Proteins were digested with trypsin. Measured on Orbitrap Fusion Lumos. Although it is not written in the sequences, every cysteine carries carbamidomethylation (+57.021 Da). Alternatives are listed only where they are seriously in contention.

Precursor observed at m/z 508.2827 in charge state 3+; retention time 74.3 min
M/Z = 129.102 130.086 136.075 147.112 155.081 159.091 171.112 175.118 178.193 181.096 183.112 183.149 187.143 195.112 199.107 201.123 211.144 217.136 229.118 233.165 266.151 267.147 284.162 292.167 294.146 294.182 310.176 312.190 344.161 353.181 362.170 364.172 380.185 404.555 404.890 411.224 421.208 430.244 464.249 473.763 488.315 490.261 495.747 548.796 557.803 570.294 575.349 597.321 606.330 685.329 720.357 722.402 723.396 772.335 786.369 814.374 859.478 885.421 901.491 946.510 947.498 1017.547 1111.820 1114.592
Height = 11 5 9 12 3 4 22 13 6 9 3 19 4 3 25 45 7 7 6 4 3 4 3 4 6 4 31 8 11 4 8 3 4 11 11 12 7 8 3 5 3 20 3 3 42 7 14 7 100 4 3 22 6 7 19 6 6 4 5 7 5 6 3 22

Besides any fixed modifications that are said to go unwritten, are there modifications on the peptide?
Negative.

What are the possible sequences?
* TPIPPASHFSLSLR - near certain, 99%

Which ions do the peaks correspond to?
a2+	171.112
y1+	175.118
b2-H2O+	181.096
internal SL-H2O	183.112
internal PI-CO	183.149
internal PP	195.112
b2+	199.107
internal SL	201.123
internal PI	211.144
internal PPA	266.151
b3-H2O+	294.182
b3+	312.190
internal PPAS	353.181
y11+++	404.555
y11+++ M+1	404.890
y7++	430.244
y8++	473.763
y4+	488.315
y10-H2O++	548.796
y10++	557.803
y5+	575.349
y11-H2O++	597.321
y11++	606.330
y7+	859.478
y8+	946.510
y9+	1017.547
y10+	1114.592